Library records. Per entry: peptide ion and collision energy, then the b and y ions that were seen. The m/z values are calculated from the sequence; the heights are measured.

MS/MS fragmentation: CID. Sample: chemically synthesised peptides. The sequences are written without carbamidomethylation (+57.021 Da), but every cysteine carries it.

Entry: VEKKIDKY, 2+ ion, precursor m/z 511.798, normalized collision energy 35
182.081 / 3 "y1"
229.118 / 10 "b2"
243.158 / 2 "b4^2"
310.176 / 21 "y2"
357.213 / 6 "b3"
397.742 / 35 "y6^2"
421.261 / 100 "b7^2"
425.203 / 8 "y3"
462.263 / 52 "y7^2"
485.308 / 20 "b4"
538.287 / 6 "y4"
598.392 / 7 "b5"
666.382 / 16 "y5"
713.419 / 28 "b6"
794.477 / 25 "y6"
841.514 / 5 "b7"
923.520 / 10 "y7"

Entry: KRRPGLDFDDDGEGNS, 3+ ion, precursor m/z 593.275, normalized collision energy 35
220.093 / 2 "y2"
277.114 / 2 "y3"
412.248 / 26 "b7^2"
463.178 / 3 "y5"
485.783 / 2 "b8^2"
543.296 / 27 "b9^2"
578.205 / 5 "y6"
600.810 / 7 "b10^2"
658.323 / 19 "b11^2"
686.834 / 14 "b12^2"
693.232 / 3 "y7"
708.463 / 3 "b6"
747.311 / 1 "y14^2"
751.355 / 100 "b13^2"
779.866 / 71 "b14^2"
808.259 / 1 "y8"
823.490 / 6 "b7"
825.361 / 10 "y15^2"
836.887 / 59 "b15^2"
955.328 / 3 "y9"

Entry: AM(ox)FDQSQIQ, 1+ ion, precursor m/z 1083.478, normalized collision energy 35
475.251 / 2 "y4"
481.175 / 4 "b4"
603.310 / 3 "y5"
609.234 / 9 "b5"
696.266 / 7 "b6"
718.337 / 1 "y6"
824.324 / 24 "b7"
865.405 / 5 "y7"
937.408 / 100 "b8"

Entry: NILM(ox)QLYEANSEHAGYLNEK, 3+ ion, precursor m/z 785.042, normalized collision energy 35
341.218 / 4 "b3"
488.254 / 2 "b4"
574.273 / 2 "y10^2"
616.312 / 2 "b5"
631.294 / 4 "y11^2"
666.346 / 4 "y5"
723.367 / 2 "y6"
729.396 / 6 "b6"
731.334 / 10 "y13^2"
794.404 / 2 "y7"
812.866 / 24 "y14^2"
815.880 / 1 "b14^2"
869.408 / 13 "y15^2"
892.460 / 2 "b7"
925.923 / 6 "b16^2"
931.463 / 3 "y8"
933.437 / 23 "y16^2"
1006.955 / 49 "y17^2"
1021.502 / 1 "b8"
1039.486 / 1 "b18^2"
1063.497 / 100 "y18^2"

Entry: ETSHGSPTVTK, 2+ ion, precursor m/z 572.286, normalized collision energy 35
248.160 / 20 "y2"
347.229 / 10 "y3"
413.725 / 70 "y8^2"
448.277 / 20 "y4"
455.188 / 20 "b4"
457.241 / 70 "y9^2"
499.233 / 10 "b10^2"
507.764 / 30 "y10^2"
512.210 / 60 "b5"
545.329 / 90 "y5"
632.361 / 30 "y6"
689.383 / 100 "y7"
696.295 / 40 "b7"
826.442 / 30 "y8"
896.411 / 20 "b9"
913.474 / 10 "y9"

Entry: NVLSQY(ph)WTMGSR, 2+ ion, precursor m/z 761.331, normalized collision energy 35
214.119 / 2 "b2"
262.151 / 4 "y2"
319.172 / 23 "y3"
327.203 / 30 "b3"
369.174 / 5 "y6^2"
414.235 / 9 "b4"
450.213 / 27 "y4"
490.688 / 5 "y7^2"
542.293 / 9 "b5"
551.261 / 29 "y5"
554.718 / 4 "y8^2"
598.234 / 15 "y9^2"
654.776 / 78 "y10^2"
704.310 / 26 "y11^2"
737.340 / 49 "y6"
785.323 / 17 "b6"
971.402 / 14 "b7"
980.370 / 40 "y7"
1072.450 / 12 "b8"
1108.428 / 16 "y8"
1195.460 / 100 "y9"
1203.490 / 23 "b9"
1260.512 / 5 "b10"
1308.544 / 26 "y10"
1347.544 / 6 "b11"

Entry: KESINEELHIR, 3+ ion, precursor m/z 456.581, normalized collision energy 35
173.092 / 2 "b3^2"
175.119 / 8 "y1"
213.135 / 19 "y3^2"
258.145 / 3 "b2"
269.677 / 25 "y4^2"
288.203 / 21 "y2"
334.198 / 9 "y5^2"
345.177 / 1 "b3"
351.177 / 2 "b6^2"
398.719 / 5 "y6^2"
415.698 / 2 "b7^2"
425.262 / 50 "y3"
512.283 / 5 "y8^2"
538.346 / 36 "y4"
540.770 / 7 "b9^2"
555.799 / 43 "y9^2"
572.304 / 3 "b5"
597.312 / 4 "b10^2"
620.320 / 100 "y10^2"
667.389 / 15 "y5"
701.346 / 9 "b6"
796.431 / 7 "y6"
830.389 / 12 "b7"
910.474 / 7 "y7"
943.473 / 4 "b8"

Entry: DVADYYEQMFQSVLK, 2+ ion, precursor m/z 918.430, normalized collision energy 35
260.197 / 7 "y2"
359.265 / 14 "y3"
401.167 / 14 "b4"
446.297 / 46 "y4"
490.765 / 7 "y8^2"
555.287 / 7 "y9^2"
564.230 / 21 "b5"
574.356 / 32 "y5"
636.818 / 11 "y10^2"
718.350 / 11 "y11^2"
721.424 / 64 "y6"
727.293 / 29 "b6"
775.863 / 21 "y12^2"
811.382 / 50 "y13^2"
852.465 / 75 "y7"
856.336 / 100 "b7"
860.916 / 43 "y14^2"
980.523 / 64 "y8"
984.395 / 25 "b8"
1109.566 / 93 "y9"
1115.435 / 46 "b9"
1262.503 / 50 "b10"
1272.629 / 79 "y10"
1390.562 / 57 "b11"
1435.693 / 21 "y11"
1477.594 / 21 "b12"
1550.720 / 21 "y12"
1576.662 / 14 "b13"
1689.746 / 32 "b14"

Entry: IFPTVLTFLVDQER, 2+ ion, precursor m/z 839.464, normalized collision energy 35
261.160 / 2 "b2"
304.162 / 3 "y2"
358.213 / 2 "b3"
432.220 / 8 "y3"
459.260 / 2 "b4"
504.261 / 2 "y8^2"
547.247 / 35 "y4"
558.329 / 8 "b5"
560.803 / 2 "y9^2"
610.338 / 1 "y10^2"
646.315 / 23 "y5"
660.862 / 2 "y11^2"
671.413 / 11 "b6"
709.388 / 100 "y12^2"
759.400 / 19 "y6"
772.460 / 12 "b7"
782.922 / 6 "y13^2"
906.468 / 18 "y7"
919.529 / 8 "b8"
1007.516 / 22 "y8"
1032.613 / 12 "b9"
1120.600 / 25 "y9"
1131.681 / 21 "b10"
1219.668 / 3 "y10"
1246.708 / 4 "b11"
1320.716 / 1 "y11"
1374.767 / 4 "b12"
1417.769 / 10 "y12"
1503.809 / 4 "b13"